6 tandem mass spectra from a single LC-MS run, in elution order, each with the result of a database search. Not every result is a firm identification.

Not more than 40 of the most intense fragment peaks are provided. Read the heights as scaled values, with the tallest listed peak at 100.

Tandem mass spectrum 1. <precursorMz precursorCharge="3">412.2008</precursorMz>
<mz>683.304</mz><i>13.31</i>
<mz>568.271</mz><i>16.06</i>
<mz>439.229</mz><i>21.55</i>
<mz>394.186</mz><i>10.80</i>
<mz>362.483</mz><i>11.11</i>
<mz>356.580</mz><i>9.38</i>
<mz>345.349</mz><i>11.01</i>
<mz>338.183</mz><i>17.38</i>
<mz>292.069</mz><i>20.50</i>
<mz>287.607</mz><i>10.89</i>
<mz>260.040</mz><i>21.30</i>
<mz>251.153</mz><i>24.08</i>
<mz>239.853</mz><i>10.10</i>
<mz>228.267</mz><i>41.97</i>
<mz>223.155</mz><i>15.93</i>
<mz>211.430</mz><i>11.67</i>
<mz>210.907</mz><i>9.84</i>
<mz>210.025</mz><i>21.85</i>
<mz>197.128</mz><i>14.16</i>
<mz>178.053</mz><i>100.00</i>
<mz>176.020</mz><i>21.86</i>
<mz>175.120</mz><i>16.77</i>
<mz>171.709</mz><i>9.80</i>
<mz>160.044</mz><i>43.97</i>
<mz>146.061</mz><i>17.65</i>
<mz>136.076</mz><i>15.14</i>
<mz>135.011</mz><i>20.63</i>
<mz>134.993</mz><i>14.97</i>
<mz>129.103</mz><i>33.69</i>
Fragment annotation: 175.120 is y1 +R | 338.183 is y2 +Y | 439.229 is y3 +T | 568.271 is y4 +E | 683.304 is y5 +D | 251.153 is b2 +HI | 223.155 is a2 | 136.076 is Imm-Y
Call: HITAQDETYR picked at isotope +1 - 99%
Chemical formula: C52H80N16O19 | Theoretical neutral mass: 1232.5786 Da | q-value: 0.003 | Observed mass: 1233.581 Da (M+1 peak)

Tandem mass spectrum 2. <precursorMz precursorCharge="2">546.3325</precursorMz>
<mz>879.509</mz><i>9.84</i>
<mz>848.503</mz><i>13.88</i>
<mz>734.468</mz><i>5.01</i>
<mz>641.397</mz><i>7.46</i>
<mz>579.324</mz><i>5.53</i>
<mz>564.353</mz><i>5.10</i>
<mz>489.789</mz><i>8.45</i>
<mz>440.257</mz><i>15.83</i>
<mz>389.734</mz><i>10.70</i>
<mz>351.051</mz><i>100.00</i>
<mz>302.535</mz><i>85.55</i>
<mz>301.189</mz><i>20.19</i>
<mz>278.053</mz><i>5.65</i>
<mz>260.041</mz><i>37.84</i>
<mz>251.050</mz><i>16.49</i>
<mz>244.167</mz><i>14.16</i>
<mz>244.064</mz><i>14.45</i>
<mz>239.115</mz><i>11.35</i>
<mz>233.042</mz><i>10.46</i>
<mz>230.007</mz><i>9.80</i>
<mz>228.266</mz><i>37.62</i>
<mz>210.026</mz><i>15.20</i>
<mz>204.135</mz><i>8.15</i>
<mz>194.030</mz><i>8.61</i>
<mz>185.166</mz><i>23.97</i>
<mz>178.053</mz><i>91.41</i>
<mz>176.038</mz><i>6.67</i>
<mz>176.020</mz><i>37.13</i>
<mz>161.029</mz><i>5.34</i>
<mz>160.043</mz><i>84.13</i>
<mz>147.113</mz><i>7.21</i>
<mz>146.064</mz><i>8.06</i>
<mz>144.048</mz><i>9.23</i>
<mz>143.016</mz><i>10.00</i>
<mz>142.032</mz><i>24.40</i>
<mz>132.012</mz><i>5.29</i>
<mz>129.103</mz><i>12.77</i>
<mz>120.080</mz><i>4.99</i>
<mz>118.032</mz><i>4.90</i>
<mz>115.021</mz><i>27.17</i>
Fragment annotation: none
Call: none found
Observed mass: 1090.650 Da

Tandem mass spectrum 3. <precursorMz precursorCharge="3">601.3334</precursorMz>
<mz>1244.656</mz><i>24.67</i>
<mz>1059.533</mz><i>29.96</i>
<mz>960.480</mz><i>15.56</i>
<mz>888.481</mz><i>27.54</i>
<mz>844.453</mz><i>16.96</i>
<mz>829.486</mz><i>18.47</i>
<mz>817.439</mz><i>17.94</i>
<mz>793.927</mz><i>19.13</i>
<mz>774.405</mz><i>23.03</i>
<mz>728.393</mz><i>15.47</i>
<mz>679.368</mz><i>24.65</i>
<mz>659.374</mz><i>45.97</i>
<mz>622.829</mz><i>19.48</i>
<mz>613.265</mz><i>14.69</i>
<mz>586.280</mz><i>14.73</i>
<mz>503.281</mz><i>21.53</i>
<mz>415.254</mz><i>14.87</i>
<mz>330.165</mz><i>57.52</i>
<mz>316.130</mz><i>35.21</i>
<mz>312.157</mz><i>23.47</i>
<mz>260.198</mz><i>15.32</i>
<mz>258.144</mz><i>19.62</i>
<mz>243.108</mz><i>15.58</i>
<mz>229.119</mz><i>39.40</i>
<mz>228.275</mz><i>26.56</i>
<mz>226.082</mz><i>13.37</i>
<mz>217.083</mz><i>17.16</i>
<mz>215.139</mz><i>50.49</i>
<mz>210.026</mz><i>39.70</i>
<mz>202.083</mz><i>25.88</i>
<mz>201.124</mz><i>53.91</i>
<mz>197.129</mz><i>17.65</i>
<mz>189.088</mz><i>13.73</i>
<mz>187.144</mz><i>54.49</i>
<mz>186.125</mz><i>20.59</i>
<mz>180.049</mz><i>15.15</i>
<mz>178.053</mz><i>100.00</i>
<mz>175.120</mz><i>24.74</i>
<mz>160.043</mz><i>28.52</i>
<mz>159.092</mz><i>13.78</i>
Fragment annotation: 260.198 is y2 +LK | 503.281 is y4 +EN | 659.374 is y6 +GV | 829.486 is y8 +GL | 1059.533 is y10 +DD | 1244.656 is y12 +GK | 622.829 is y12^2+ | 679.368 is y13^2+ +I | 215.139 is b2 +IT | 330.165 is b3 +D | 197.129 is b2-H2O | 312.157 is b3-H2O | 187.144 is a2
Call: ITDIIGKDDGLGVENLK picked at isotope +2 - 99%
Chemical formula: C78H134N20O28 | Theoretical neutral mass: 1798.9676 Da | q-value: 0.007 | Observed mass: 1800.978 Da (M+2 peak)

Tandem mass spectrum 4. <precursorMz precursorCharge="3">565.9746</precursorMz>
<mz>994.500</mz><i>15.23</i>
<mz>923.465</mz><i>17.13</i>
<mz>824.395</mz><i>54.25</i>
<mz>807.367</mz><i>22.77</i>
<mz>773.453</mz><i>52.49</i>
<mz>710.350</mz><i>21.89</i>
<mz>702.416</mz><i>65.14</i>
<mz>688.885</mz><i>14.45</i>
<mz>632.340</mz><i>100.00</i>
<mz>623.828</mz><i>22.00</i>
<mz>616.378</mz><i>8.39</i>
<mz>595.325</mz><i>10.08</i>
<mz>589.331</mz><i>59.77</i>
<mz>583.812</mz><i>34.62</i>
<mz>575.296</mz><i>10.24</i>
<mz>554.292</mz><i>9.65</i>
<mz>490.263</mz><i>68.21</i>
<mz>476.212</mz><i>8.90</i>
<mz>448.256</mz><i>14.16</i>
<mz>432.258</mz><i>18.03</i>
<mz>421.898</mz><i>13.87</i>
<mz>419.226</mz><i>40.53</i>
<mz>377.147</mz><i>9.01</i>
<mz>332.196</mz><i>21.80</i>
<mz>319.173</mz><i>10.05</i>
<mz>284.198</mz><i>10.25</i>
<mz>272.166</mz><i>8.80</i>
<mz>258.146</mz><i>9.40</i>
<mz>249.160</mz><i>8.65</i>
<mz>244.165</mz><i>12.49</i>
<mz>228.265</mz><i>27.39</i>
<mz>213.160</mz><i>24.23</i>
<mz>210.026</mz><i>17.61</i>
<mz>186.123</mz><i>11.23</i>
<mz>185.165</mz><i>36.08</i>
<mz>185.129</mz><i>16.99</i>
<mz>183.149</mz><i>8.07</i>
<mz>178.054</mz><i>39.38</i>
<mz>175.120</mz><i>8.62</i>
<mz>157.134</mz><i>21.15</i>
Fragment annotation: 332.196 is y3 +GQK | 419.226 is y4 +S | 490.263 is y5 +A | 589.331 is y6 +V | 702.416 is y7 +L | 773.453 is y8 +A | 186.123 is b1 +(+57.02)-K | 448.256 is b3 +YV | 595.325 is b4 +F | 710.350 is b5 +D | 824.395 is b6 +N | 923.465 is b7 +V | 994.500 is b8 +A | 554.292 is b9^2+ +L | 258.146 is y2-NH3 | 807.367 is b6-NH3 | 157.134 is int AL-CO | 185.129 is int AL | 185.165 is int LV-CO | 213.160 is int LV | 284.198 is int VAL | 377.147 is int FDN | 476.212 is int VFDN
Call: (+57.02)-KYVFDNVALVASGQK - 75% / K(+57.02)YVFDNVALVASGQK - 15%
The doubt is over which residue is modified.
Observed mass: 1694.902 Da

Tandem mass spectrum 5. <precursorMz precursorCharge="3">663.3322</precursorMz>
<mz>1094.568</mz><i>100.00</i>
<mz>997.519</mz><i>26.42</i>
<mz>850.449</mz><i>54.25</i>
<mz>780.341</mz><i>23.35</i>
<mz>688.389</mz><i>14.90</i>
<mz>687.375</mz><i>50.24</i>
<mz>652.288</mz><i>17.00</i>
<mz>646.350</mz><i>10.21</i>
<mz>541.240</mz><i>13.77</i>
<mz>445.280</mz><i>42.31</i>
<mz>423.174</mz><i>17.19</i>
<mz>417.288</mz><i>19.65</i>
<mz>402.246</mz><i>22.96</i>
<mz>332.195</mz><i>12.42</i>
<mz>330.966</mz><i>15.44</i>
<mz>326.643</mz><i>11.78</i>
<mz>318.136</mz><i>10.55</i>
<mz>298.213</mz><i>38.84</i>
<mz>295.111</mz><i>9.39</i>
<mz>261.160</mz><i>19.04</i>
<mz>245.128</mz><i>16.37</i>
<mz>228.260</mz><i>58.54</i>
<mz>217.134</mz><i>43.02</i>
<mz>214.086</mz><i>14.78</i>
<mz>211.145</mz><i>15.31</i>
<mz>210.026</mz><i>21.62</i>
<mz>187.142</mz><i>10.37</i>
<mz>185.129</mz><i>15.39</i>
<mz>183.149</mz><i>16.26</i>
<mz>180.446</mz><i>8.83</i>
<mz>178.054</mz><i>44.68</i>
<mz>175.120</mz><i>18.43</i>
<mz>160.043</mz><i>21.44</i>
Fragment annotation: 175.120 is y1 +R | 402.246 is y3 +NL | 687.375 is y6 +GLD | 850.449 is y7 +Y | 997.519 is y8 +F | 1094.568 is y9 +P | 295.111 is b2 +FM(+15.99) | 423.174 is b3 +Q | 652.288 is b5 +TQ | 780.341 is b6 +Q | 183.149 is int LP-CO | 211.145 is int LP
Call: FM(+15.99)QTQQLPFYGLDNLR picked at isotope +1 - 99%
Chemical formula: C90H135N23O26S | Theoretical neutral mass: 1985.9669 Da | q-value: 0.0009 | Observed mass: 1986.975 Da (M+1 peak)

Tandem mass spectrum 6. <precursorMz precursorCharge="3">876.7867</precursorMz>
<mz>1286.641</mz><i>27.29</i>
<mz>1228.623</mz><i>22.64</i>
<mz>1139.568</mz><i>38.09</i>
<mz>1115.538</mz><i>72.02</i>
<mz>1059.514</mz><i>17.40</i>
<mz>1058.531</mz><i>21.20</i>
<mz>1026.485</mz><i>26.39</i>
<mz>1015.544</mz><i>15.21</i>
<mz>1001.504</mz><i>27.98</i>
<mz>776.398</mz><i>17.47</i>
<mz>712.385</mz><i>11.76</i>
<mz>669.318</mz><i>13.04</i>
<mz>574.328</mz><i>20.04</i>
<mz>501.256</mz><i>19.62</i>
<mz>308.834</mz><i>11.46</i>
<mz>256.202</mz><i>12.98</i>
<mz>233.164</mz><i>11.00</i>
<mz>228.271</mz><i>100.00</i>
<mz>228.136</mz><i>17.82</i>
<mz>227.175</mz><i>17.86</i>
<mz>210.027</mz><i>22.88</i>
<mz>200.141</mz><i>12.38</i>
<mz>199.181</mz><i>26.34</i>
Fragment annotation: 574.328 is y6 | 776.398 is y8 +SD | 1001.504 is y10 +PQ | 501.256 is y10^2+ | 1058.531 is y11 +G | 1115.538 is y12 +G | 1228.623 is y13 +I | 712.385 is b6 | 1026.485 is b9 +PC(+57.02)G | 1139.568 is b10 +L | 1286.641 is b11 +F | 199.181 is int II-CO | 227.175 is int II | 228.136 is int IGG
Call: TIFHVNPC(+57.02)GLFIIGGPQSDAGLTGR picked at isotope +1 - 90%
Chemical formula: C117H183N33O34S | Theoretical neutral mass: 2626.3326 Da | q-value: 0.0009 | Observed mass: 2627.338 Da (M+1 peak)

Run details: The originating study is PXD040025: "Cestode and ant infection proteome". The sample was prepared from Temnothorax nylanderi. Haemolymph in ammonium bicarbonate, reduced (DTT), alkylated (iodoacetamide), LysC/trypsin digested, C18 StageTip; nanoLC 50 cm C18, 90 min gradient, Orbitrap Exploris 480 Top20 DDA with HCD. The digestion used trypsin. Fragmentation method: HCD.